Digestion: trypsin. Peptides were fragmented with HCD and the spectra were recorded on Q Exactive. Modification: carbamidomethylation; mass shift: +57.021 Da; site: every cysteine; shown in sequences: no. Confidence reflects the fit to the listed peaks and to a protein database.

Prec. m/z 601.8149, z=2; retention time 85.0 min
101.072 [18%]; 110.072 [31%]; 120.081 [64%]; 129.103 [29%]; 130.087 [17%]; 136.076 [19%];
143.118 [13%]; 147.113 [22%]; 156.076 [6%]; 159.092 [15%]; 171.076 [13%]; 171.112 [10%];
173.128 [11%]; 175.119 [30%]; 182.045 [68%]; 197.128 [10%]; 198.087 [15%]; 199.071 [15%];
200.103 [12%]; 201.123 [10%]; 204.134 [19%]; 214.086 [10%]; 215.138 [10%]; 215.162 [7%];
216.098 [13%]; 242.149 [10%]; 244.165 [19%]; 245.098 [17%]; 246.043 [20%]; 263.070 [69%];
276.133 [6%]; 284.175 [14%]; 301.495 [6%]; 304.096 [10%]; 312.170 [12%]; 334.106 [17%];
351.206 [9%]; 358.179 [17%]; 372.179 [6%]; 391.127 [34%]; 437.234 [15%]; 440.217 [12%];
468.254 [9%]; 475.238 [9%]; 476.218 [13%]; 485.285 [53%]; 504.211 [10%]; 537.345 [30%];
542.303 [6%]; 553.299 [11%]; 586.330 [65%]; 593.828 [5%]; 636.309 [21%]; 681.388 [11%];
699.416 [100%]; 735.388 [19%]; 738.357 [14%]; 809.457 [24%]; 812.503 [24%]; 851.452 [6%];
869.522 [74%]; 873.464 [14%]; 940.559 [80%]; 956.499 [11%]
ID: DM[+15.9949]AGLLTPAAAR
P(correct): 0.99
Monoisotopic mass: 1201.6125 Da | Mass error: +2.3 ppm | Explained intensity: 48% | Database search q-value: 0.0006 | Measured neutral mass: 1201.615 Da | Stretches of unproven order: D1-M2, P8-A11
Peak identities: internal GL-CO (143.12), internal GL (171.11), y(1) (175.12), internal LT-H2O (197.13), b(2)-CH4SO (199.07), internal LT (215.14), internal AGL (242.15), b(2) (263.07), b(3) (334.11), b(4) (391.13), b(5)-CH4SO (440.22), y(5)-NH3 (468.25), a(5) (476.22), y(5) (485.29), b(5) (504.21), b(6)-CH4SO (553.30), y(6) (586.33), y(7) (699.42), y(8) (812.50), y(9) (869.52), y(10) (940.56)